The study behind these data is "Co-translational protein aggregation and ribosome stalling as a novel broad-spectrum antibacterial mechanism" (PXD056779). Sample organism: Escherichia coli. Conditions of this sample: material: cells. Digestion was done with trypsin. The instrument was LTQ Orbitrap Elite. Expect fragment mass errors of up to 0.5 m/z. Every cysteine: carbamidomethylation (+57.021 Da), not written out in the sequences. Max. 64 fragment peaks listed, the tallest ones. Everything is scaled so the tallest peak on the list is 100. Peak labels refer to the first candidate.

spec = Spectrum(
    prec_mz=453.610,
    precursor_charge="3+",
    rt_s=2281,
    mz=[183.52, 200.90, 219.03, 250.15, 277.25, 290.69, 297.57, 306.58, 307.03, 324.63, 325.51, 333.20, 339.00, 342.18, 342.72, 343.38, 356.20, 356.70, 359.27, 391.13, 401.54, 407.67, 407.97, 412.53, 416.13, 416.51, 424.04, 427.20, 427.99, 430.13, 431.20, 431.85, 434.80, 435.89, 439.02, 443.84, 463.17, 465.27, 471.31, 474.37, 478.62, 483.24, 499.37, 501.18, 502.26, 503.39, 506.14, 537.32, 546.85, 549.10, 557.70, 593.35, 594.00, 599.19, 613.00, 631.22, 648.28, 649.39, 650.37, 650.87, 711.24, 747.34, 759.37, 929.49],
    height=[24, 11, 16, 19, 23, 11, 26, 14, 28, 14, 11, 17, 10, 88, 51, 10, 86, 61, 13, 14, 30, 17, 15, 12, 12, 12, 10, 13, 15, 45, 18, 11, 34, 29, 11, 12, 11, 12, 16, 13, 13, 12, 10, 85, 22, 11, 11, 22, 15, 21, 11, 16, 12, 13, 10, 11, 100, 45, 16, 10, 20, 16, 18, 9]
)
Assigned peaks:
- 648.28: y6
- 501.18: y5
- 356.70: b6++
- 430.13: y4
- 649.39: y6 isotope
- 401.54: y11+++
- 502.26: y5 isotope
- 250.15: b4++
- 431.20: y4 isotope
- 333.20: y3
- 747.34: y7
- 306.58: b5++
- 324.63: y6++
- 465.27: b8++
- 557.70: b10++
- 929.49: b8
Ranked matches: {"RKVDLVFAPSVK": "99%"}
Theoretical neutral mass: 1357.8082 Da
Share of listed intensity explained: 36%
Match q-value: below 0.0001
Protein match: Pantothenate synthetase (panC, Q8X930)
Species: Escherichia coli
Precursor neutral mass: 1357.808 Da
Stretches of unproven order: K2-D4, V11-K12